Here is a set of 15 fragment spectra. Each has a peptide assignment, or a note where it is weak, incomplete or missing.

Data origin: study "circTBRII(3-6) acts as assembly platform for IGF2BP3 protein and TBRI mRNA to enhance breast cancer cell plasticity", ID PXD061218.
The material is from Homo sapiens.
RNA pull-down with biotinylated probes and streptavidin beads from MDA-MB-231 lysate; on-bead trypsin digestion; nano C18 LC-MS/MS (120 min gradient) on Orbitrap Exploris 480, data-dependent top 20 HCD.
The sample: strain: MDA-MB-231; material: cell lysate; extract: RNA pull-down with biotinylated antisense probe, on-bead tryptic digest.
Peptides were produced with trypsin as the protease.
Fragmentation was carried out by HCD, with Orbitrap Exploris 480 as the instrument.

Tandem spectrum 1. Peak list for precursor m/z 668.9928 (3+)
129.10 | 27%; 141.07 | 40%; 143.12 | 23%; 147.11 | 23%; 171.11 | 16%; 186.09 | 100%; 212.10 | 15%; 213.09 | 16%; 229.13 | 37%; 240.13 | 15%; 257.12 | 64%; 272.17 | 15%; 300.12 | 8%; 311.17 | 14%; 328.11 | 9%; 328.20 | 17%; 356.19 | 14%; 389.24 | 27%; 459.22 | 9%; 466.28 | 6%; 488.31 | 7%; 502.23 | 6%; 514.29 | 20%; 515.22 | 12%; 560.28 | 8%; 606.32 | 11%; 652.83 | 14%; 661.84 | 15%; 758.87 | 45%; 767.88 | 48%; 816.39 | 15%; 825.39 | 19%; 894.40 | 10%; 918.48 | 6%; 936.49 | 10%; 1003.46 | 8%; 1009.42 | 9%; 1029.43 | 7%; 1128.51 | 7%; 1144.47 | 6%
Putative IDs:
1) GGAAVDPDSGLEH[Oxidation]SAHVLEK	20%
2) GGAAVDPDSGLEHSAH[Oxidation]VLEK	20%
Positional isomers that this scan does not fully resolve.
Assigned peaks (best match):
b3: 186.09
b4: 257.12
y14^2: 767.88
y14-H2O^2: 758.87
a4: 229.13
y3: 389.24
y1-H2O: 129.10
y1: 147.11
internal-AV-CO: 143.12
y15^2: 825.39
a5: 328.20
internal-DP: 213.09
internal-AV: 171.11
y12^2: 661.84
y15-H2O^2: 816.39
y12-H2O^2: 652.83
b5: 356.19
y8: 936.49
internal-DPD: 328.11
internal-PDS: 300.12
y4: 488.31
y8-H2O: 918.48

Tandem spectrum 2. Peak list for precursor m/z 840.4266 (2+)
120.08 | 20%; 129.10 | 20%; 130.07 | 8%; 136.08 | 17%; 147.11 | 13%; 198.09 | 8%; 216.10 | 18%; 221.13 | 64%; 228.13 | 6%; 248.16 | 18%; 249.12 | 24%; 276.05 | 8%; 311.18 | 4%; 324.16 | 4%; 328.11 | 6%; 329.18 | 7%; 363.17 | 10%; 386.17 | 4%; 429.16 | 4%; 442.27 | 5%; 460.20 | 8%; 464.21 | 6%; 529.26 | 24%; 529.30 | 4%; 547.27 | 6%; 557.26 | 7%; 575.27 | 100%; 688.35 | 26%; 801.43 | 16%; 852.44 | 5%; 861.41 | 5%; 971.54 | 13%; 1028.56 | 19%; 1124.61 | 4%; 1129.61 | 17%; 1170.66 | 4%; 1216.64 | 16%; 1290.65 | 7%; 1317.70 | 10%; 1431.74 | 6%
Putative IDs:
1) TFNTSTGGLLLPS[Formyl]DTK	85%
Assigned peaks:
y5: 575.27
a2: 221.13
y6: 688.35
b2: 249.12
Imm-F: 120.08
y1-H2O: 129.10
y10: 1028.56
y2: 248.16
internal-NT: 216.10
y11: 1129.61
y12: 1216.64
y7: 801.43
y1: 147.11
y9: 971.54
b3: 363.17
y13: 1317.70
internal-NT-H2O: 198.09
y4-H2O: 460.20
y5-H2O: 557.26
internal-TGGL: 329.18
b4: 464.21
internal-PS[Formyl]D: 328.11
y14: 1431.74
internal-GGL: 228.13
b9-H2O: 861.41
internal-PS[Formyl]DT: 429.16

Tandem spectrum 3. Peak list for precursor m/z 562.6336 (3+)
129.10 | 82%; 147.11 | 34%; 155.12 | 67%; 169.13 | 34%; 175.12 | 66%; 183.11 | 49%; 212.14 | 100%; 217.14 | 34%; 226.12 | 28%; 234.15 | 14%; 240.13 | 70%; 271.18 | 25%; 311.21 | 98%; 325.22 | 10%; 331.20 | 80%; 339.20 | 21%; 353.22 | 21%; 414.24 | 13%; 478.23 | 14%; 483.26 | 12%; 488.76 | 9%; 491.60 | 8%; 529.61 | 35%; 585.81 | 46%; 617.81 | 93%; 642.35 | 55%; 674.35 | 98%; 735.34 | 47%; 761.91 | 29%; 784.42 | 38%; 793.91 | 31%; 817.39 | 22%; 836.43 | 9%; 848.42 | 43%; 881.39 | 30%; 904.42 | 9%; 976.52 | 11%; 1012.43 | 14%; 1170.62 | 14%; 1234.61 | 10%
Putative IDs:
1) VGT[Dehydrated]VIGSNKLEQM[Oxidation]PSK	85%
Assigned peaks:
a3: 212.14
a4: 311.21
y12^2: 674.35
y11^2: 617.81
a2: 129.10
y3: 331.20
b3: 240.13
internal-T[Dehydrated]V-CO: 155.12
y12-CH4SO^2: 642.35
internal-T[Dehydrated]V: 183.11
y6: 735.34
y11-CH4SO^2: 585.81
y7: 848.42
y7-CH4SO: 784.42
y15^3: 529.61
y1: 147.11
y15^2: 793.91
y15-CH4SO^2: 761.91
internal-GT[Dehydrated]VI: 353.22
b4: 339.20
y2: 234.15
y4: 478.23
y11-CH4SO: 1170.62
y4-CH4SO: 414.24
y8: 976.52
y11: 1234.61
y8^2: 488.76

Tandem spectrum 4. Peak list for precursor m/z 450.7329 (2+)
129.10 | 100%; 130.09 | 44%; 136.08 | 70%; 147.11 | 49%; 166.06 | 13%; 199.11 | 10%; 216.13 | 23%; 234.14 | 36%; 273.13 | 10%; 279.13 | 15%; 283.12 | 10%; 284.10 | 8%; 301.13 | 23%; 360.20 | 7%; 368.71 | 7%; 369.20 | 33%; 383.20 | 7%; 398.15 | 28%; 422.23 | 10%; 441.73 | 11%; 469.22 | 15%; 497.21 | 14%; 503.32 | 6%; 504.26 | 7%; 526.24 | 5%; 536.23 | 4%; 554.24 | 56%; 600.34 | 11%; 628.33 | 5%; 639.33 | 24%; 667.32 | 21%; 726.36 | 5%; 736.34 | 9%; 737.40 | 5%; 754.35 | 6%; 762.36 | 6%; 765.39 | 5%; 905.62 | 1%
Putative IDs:
1) YHN[Ammonia-loss]VGLSK	75%
Assigned peaks:
y1-H2O: 129.10
Imm-Y: 136.08
b5: 554.24
y1: 147.11
y1-NH3: 130.09
y2: 234.14
y7^2: 369.20
b3: 398.15
a6: 639.33
b2: 301.13
y2-H2O: 216.13
b6: 667.32
a4: 469.22
b4: 497.21
p-H2O^2: 441.73
y6: 600.34
b2-H2O: 283.12
a2: 273.13
b7-H2O: 736.34
y7-H2O^2: 360.20
y5: 503.32
b7: 754.35
a7: 726.36
y7: 737.40
a5: 526.24
b5-H2O: 536.23

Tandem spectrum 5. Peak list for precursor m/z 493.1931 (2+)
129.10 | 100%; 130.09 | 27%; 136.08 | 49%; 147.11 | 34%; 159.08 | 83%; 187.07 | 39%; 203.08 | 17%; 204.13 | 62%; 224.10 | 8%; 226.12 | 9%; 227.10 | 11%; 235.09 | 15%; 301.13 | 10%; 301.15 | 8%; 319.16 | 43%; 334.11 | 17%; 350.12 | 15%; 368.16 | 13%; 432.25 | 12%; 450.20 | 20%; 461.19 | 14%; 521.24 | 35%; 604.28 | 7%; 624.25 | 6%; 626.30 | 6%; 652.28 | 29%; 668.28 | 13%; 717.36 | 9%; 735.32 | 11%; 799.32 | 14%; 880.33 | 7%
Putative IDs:
1) DAM[Oxidation]MAMN[Deamidated]GK	90%
2) DAMM[Oxidation]AMN[Deamidated]GK	5%
Positional isomers that this scan does not fully resolve.
Assigned peaks (best match):
y1-H2O: 129.10
a2: 159.08
y2: 204.13
y3: 319.16
b2: 187.07
y5: 521.24
y1: 147.11
y6: 652.28
y1-NH3: 130.09
y4: 450.20
internal-MA: 203.08
b3: 334.11
internal-AM[Oxidation]M: 350.12
y7: 799.32
p-CH4SO^2: 461.19
y7-CH4SO: 735.32
y3-H2O: 301.15

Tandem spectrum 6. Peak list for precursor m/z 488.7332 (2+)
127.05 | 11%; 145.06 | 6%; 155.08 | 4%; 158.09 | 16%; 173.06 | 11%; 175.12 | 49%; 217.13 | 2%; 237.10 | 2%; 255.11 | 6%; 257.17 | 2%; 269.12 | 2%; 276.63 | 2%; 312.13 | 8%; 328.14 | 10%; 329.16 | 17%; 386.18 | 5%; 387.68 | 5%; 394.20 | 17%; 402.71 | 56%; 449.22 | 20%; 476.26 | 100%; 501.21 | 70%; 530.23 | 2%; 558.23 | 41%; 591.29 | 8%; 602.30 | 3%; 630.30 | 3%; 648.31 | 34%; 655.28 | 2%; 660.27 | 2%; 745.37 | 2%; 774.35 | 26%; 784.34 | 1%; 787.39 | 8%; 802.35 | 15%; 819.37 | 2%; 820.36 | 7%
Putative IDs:
1) GDRGDGPFR	99%
Assigned peaks:
y4: 476.26
b5: 501.21
y7^2: 402.71
y1: 175.12
b6: 558.23
y6: 648.31
a8: 774.35
y7-NH3^2: 394.20
b3: 329.16
y1-NH3: 158.09
b8: 802.35
b2: 173.06
b7^2: 328.14
b3-NH3: 312.13
y5: 591.29
y7-NH3: 787.39
a2: 145.06
b4: 386.18
internal-GP: 155.08
y6-H2O: 630.30
b7: 655.28
a6: 530.23
b8-H2O: 784.34

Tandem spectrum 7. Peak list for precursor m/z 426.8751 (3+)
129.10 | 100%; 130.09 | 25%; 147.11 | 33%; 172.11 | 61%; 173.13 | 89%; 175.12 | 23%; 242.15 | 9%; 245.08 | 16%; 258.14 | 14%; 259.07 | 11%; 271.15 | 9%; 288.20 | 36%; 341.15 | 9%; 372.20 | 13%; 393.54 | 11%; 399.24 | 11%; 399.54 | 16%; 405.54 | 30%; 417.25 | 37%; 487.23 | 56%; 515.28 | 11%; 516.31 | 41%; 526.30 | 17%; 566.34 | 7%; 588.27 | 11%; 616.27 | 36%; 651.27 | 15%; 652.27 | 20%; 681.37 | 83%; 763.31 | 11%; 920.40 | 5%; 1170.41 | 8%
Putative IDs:
1) RNTDEM[Oxidation]VELR	99%
Assigned peaks:
b4: 487.23
y4: 516.31
y3: 417.25
y2: 288.20
b5: 616.27
p-CH4SO^3: 405.54
y1: 175.12
b3: 372.20
y3-H2O: 399.24
a5: 588.27
b6: 763.31
b2: 271.15

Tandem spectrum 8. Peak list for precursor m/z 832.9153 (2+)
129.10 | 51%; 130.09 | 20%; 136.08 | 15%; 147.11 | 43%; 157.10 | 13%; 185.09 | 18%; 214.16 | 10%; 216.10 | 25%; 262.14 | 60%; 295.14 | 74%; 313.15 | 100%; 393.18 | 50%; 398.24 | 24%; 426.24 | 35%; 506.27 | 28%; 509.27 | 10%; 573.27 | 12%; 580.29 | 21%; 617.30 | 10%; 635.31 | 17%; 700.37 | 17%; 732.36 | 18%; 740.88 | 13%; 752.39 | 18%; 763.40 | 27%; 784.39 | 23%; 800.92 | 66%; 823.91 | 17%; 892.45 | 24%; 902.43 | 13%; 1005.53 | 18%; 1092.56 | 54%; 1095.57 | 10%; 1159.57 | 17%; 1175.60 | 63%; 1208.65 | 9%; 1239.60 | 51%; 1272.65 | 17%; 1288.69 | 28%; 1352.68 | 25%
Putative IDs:
1) PSQIM[Oxidation]SLEKEIMDK	99%
Assigned peaks:
b3: 313.15
b3-H2O: 295.14
p-CH4SO^2: 800.92
y10-CH4SO: 1175.60
y2: 262.14
y9: 1092.56
y1-H2O: 129.10
y10: 1239.60
y3: 393.18
y1: 147.11
b4: 426.24
y11-CH4SO: 1288.69
y4: 506.27
y6: 763.40
internal-SQ: 216.10
y11: 1352.68
a4: 398.24
y7: 892.45
y13^2: 784.39
b10^2: 580.29
y1-NH3: 130.09
y12-NH3^2: 732.36
y13-CH4SO^2: 752.39
b2: 185.09
y8: 1005.53
b11: 1272.65
y5: 635.31
p-H2O^2: 823.91
b10: 1159.57
y12^2: 740.88
a2: 157.10
b8: 902.43
b5: 573.27
y5-H2O: 617.30
b5-CH4SO: 509.27
b10-CH4SO: 1095.57
b11-CH4SO: 1208.65

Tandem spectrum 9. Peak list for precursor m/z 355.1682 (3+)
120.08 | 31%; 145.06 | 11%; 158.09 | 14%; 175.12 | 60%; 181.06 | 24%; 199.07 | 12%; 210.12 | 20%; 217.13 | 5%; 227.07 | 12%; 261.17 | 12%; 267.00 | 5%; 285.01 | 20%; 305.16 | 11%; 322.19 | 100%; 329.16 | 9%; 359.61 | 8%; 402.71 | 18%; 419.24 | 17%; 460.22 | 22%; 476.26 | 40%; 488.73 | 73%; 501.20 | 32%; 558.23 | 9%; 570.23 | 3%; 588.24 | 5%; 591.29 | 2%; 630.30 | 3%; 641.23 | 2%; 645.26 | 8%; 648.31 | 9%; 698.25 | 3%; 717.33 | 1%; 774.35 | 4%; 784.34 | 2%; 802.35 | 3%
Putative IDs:
1) SGDRGDGPFR	99%
Assigned peaks:
y2: 322.19
y9^2: 488.73
y1: 175.12
y4: 476.26
Imm-F: 120.08
y8^2: 460.22
y3^2: 210.12
y7^2: 402.71
y3: 419.24
y1-NH3: 158.09
y2-NH3: 305.16
b2: 145.06
internal-GDR: 329.16
y6: 648.31
b7: 645.26
b6: 588.24
y6-H2O: 630.30
b6-H2O: 570.23
y5: 591.29

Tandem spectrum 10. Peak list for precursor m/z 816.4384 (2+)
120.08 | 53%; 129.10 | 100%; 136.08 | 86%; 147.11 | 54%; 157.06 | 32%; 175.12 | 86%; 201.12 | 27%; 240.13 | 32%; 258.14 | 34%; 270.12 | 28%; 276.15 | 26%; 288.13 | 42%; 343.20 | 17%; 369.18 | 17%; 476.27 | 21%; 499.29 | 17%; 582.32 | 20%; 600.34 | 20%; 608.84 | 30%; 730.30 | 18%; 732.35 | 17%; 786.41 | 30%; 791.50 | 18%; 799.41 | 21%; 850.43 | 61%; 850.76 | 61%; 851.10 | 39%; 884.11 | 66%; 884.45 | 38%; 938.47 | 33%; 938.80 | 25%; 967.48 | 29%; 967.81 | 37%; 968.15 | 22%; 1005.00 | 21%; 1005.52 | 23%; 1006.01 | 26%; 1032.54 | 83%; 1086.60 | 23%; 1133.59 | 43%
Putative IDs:
1) KEQLTPSQIMSLEK	90%
Assigned peaks:
y1-H2O: 129.10
y9: 1032.54
y1: 147.11
y10: 1133.59
b2: 258.14
b2-H2O: 240.13
y2: 276.15
y4: 476.27
b5-H2O: 582.32
b5: 600.34
b4: 499.29
internal-QLT: 343.20
b3-NH3: 369.18

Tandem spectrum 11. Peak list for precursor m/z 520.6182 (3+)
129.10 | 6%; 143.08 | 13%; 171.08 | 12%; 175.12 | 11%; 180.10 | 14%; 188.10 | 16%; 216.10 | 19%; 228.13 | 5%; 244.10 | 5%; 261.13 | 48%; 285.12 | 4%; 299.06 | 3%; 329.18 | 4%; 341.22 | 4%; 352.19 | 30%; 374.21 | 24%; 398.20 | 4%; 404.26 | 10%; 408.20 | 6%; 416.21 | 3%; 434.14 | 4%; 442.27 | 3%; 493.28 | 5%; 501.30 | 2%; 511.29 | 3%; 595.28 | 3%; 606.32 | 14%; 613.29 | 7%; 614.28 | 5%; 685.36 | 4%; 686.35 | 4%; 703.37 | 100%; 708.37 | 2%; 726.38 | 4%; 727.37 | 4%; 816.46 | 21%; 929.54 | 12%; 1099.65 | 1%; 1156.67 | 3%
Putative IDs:
1) NTSTGGLLLPSDTKR	99%
Assigned peaks:
y6: 703.37
y6^2: 352.19
y7: 816.46
b2: 216.10
a2: 188.10
y5: 606.32
y8: 929.54
y1: 175.12
y3: 404.26
b7-H2O: 613.29
internal-GGL: 228.13
b7-NH3: 614.28
b8-H2O: 726.38
internal-GGLL: 341.22
internal-TGGL: 329.18
b8-NH3: 727.37
y6-NH3: 686.35
y6-H2O: 685.36
b3-H2O: 285.12
y11: 1156.67
y10: 1099.65

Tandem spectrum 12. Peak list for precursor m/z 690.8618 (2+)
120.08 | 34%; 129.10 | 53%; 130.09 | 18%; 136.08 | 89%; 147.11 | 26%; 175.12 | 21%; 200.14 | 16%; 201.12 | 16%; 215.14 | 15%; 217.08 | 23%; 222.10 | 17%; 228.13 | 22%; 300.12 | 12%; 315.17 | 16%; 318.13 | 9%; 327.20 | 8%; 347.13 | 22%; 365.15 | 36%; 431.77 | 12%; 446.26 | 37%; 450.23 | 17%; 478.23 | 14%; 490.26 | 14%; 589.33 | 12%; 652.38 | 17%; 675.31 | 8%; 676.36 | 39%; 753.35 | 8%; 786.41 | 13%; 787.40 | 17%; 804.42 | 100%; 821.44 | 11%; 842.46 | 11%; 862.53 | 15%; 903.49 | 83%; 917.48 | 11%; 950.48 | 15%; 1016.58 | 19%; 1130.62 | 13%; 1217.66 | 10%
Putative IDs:
1) YSNLVQSVLS[Formyl]SR	45%
2) YSNLVQSVLSS[Formyl]R	45%
Positional isomers that this scan does not fully resolve.
Assigned peaks (best match):
y7: 804.42
Imm-Y: 136.08
y8: 903.49
y6: 676.36
b3: 365.15
internal-NL: 228.13
b3-H2O: 347.13
y1: 175.12
y9: 1016.58
a4: 450.23
y7-NH3: 787.40
internal-SNL: 315.17
internal-NL-CO: 200.14
y4: 490.26
b4: 478.23
y10: 1130.62
y7-H2O: 786.41
y5: 589.33
y11: 1217.66
internal-NLV: 327.20

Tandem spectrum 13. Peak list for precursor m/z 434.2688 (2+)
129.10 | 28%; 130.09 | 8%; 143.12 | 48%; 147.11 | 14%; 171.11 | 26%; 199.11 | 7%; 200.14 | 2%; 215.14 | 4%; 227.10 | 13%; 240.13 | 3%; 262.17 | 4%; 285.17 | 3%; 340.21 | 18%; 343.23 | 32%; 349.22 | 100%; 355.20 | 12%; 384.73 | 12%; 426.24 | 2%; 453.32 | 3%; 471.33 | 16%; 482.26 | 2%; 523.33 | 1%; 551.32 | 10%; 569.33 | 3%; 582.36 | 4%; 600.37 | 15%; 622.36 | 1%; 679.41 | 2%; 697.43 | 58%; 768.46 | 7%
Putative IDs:
1) VAPEKPVK	99%
Assigned peaks:
y6^2: 349.22
y6: 697.43
a2: 143.12
y3: 343.23
y1-H2O: 129.10
b2: 171.11
y6-H2O^2: 340.21
y4: 471.33
y5: 600.37
y1: 147.11
internal-PE: 227.10
internal-PEK: 355.20
y7^2: 384.73
internal-PEKPV: 551.32
y1-NH3: 130.09
internal-PE-CO: 199.11
y7: 768.46
y5-H2O: 582.36
y4-H2O: 453.32
y6-H2O: 679.41
internal-APEK: 426.24
b6: 622.36

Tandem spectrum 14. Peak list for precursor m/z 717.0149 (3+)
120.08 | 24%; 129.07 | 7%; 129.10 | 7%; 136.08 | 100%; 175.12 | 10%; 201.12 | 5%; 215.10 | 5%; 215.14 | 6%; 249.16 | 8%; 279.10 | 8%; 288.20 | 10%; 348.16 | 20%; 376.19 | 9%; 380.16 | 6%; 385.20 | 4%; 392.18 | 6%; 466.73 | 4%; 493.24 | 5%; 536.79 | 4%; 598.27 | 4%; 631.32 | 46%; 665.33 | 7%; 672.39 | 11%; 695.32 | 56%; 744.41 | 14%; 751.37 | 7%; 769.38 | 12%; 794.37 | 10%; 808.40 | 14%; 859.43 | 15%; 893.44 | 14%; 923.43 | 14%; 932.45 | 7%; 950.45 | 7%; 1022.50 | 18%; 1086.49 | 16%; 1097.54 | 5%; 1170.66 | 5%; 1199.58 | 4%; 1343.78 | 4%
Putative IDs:
1) QAQSLGTTYIYDIPEM[Oxidation]FR	90%
Assigned peaks:
Imm-Y: 136.08
y5: 695.32
y5-CH4SO: 631.32
Imm-F: 120.08
y5^2: 348.16
y8-CH4SO: 1022.50
y8: 1086.49
y7-CH4SO: 859.43
y7: 923.43
y6-CH4SO: 744.41
y6: 808.40
b8-H2O: 769.38
y1: 175.12
internal-YD: 279.10
b9-H2O: 932.45
b9: 950.45
internal-IYD: 392.18
internal-SL: 201.12
y9: 1199.58
y4: 598.27

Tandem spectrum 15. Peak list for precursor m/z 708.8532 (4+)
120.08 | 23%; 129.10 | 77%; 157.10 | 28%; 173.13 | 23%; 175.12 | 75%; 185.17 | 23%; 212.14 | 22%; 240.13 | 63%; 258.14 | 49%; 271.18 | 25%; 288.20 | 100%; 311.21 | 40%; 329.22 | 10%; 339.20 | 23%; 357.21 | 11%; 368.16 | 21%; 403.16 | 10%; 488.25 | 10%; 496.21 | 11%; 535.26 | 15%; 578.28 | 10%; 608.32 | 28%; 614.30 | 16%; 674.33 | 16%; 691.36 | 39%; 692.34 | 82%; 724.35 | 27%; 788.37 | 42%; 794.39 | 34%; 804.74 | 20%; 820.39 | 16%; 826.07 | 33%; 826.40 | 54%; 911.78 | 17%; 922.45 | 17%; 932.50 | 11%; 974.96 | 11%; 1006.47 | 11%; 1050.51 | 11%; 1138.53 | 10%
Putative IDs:
1) VGTVIGS[Formyl]NKLEQMPSKEDAIEHFM[Oxidation]K	30%
2) VGTVIGSNK[Formyl]LEQMPSKEDAIEHFM[Oxidation]K	5%
Positional isomers that this scan does not fully resolve.
Assigned peaks (best match):
y12-CH4SO^2: 692.34
a2: 129.10
b3-H2O: 240.13
y21^3 isotope: 826.40
b3: 258.14
y20^3: 788.37
y21^3: 826.07
b2: 157.10
y12^2: 724.35
b4-H2O: 339.20
Imm-F: 120.08
y24^3: 911.78
y6: 820.39
b4: 357.21
y8: 1006.47
y16^2: 974.96
a4: 329.22
y4: 578.28